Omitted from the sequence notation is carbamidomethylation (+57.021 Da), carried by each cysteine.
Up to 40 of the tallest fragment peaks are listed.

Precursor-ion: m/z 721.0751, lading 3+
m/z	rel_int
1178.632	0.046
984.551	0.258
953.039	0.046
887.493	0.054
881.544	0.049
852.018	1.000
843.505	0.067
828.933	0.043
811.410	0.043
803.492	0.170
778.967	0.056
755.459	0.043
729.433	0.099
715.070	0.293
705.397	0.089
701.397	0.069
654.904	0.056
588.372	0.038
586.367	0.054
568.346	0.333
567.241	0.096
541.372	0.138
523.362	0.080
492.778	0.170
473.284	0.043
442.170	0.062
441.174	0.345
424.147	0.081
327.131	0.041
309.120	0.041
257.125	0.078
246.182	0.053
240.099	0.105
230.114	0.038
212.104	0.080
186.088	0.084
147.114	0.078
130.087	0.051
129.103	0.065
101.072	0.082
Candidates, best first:
#1 QGASDPPTVASRLPPVTLQVK | 0.90
Chemical formula: C95H161N27O30
Calculated monoisotopic mass: 2160.1903 Da
Error: +6.1 ppm
Matched intensity: 58%
Protein: Ladinin-1 (LAD1, O00515)
Protein's organism: Homo sapiens
Observed mass: 2160.203 Da
Order not shown by the fragments: Q1-G2, S4-D5, P7-V9, A10-L13, P14-V16, T17-Q19
Assignments:
a1	101.072
y1-H2O	129.103
y1-NH3	130.087
y1	147.114
b2	186.088
b3-NH3	240.099
y2	246.182
b3	257.125
b4-NH3	327.131
b5-H2O	441.174
y5	588.372
y12 2+	654.904
prec-H2O 3+	715.070
y15 2+	803.492
b17-H2O 2+	828.933
y16-NH3 2+	843.505
y16 2+	852.018
y8	881.544
y18 2+	953.039

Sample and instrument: The sample analysed here came from Homo sapiens. Conditions of this sample: material: colorectal tissue, microdissected cells (FFPE); clinical group: cancer. Enzyme: trypsin. Fragmentation was carried out by HCD.